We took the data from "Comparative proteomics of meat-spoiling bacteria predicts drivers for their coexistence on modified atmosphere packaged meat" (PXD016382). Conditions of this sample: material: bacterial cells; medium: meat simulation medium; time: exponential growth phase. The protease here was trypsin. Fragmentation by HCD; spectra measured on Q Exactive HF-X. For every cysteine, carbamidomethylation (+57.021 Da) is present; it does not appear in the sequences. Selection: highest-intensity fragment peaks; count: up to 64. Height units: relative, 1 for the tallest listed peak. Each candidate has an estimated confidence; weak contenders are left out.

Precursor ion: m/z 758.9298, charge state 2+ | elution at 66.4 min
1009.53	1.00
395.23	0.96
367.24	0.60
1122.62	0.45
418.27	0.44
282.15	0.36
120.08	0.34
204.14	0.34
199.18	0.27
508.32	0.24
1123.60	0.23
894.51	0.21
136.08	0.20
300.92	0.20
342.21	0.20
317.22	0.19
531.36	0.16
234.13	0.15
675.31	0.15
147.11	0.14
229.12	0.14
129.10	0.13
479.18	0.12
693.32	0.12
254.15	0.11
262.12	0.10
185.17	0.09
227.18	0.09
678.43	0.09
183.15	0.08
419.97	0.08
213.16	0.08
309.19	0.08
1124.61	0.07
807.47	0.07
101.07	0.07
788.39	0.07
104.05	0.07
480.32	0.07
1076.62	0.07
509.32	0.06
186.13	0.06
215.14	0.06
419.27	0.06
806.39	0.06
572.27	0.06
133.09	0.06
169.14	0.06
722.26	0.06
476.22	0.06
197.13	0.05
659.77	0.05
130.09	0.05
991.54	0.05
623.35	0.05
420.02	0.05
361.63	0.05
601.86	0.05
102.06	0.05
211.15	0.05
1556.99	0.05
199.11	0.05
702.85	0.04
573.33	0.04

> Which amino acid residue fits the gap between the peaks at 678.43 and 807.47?
It works out to 129.04, which fits glutamate (E) (residue mass 129.04).

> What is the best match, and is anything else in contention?
[Gln->pyro-Glu]-QAVLIDSEFITLGK
Confidence in the match: 99%

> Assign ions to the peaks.
1009.53 is y9+, 395.23 is b4+, 367.24 is a4+, 1122.62 is y10+, 418.27 is y4+, 282.15 is b3+, 120.08 is immonium F, 204.14 is y2+, 199.18 is internal LI-CO, 508.32 is b5+, 894.51 is y8+, 342.21 is internal LID, 317.22 is y3+, 531.36 is y5+, 147.11 is y1+, 229.12 is internal ID, 129.10 is y1-H2O+, 479.18 is internal DSEF, 254.15 is a3+, 185.17 is internal VL-CO, 227.18 is internal LI, 678.43 is y6+, 213.16 is internal VL, 807.47 is y7+, 101.07 is immonium Q, 480.32 is a5+, 186.13 is y2-H2O+, 215.14 is internal IT, 197.13 is internal IT-H2O, 130.09 is y1-NH3+, 623.35 is b6+, 102.06 is immonium E